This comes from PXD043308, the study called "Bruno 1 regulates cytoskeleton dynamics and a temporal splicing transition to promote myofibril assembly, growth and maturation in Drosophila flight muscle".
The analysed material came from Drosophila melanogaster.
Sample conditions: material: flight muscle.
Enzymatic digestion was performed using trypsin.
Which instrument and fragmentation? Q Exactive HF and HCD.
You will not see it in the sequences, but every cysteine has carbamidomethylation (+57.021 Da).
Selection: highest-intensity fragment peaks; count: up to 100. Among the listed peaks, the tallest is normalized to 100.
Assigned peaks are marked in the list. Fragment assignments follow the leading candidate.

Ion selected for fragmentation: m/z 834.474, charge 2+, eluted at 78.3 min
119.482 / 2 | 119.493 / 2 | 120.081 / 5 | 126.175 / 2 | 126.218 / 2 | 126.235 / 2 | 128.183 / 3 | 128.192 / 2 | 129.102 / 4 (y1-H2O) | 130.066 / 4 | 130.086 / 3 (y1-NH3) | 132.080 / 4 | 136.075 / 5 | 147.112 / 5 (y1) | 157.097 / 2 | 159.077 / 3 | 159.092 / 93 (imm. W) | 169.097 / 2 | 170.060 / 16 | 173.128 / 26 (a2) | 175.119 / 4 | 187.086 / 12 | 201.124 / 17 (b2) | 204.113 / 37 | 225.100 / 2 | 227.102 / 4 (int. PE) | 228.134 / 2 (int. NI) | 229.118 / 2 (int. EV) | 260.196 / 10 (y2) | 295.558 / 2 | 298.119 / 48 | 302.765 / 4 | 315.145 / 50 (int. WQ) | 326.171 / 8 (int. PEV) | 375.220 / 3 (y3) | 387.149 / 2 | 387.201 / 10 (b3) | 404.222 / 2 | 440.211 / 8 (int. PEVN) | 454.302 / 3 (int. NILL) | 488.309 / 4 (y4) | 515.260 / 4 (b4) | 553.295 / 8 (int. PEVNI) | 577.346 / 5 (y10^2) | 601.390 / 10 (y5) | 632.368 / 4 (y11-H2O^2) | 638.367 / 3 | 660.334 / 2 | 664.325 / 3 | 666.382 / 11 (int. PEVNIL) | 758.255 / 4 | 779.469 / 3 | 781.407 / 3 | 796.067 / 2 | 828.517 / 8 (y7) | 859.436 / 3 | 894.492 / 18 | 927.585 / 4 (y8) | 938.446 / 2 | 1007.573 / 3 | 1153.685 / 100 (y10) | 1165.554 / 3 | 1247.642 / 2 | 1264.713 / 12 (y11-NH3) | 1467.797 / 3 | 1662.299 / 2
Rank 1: TVWQPEVNILLDLK
Chance of being right: 99%
Modified residues: none
Chemical formula: C78H126N18O22
Backbone bonds with an ion: 10 of 13
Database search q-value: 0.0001
From protein: Methionine--tRNA ligase, cytoplasmic (MetRS, A1ZBE9)
Location: 917-930
Protein's organism: Drosophila melanogaster
Observed mass: 1666.933 Da